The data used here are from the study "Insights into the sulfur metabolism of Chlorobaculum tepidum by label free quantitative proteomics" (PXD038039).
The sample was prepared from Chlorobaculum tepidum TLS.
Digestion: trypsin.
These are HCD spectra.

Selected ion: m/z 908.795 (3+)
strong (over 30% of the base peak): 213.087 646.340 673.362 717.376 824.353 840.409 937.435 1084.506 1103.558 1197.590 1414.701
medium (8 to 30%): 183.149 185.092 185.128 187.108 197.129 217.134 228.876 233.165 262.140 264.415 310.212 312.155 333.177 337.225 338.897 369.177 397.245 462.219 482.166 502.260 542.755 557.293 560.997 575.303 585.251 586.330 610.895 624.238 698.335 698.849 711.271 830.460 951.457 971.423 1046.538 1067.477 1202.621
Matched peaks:
1084.51 → b9
1414.70 → y14
213.09 → internal-PD
937.44 → b8
1103.56 → y11
824.35 → b7
1197.59 → b10
717.38 → y7
646.34 → y6
462.22 → y4
185.09 → internal-PD-CO
830.46 → y8
333.18 → y3
1046.54 → y10
1067.48 → b9-NH3
185.13 → internal-IA
1202.62 → y12
585.25 → internal-PDVGSE
262.14 → y2
575.30 → y5
542.76 → b9²⁺
312.16 → internal-PDV
369.18 → internal-PDVG
698.85 → y14-H2O²⁺
557.29 → y5-H2O
Match: LSHQDQDLFLLPDVGSEIAAIEADK
P(correct): 99%
Lower-ranked matches: n/a
Matched intensity: 68%
Bond coverage: 15 of 24
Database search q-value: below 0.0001
Residues whose order the peaks leave open: L1-D7, P12-D13, S16-E17, D24-K25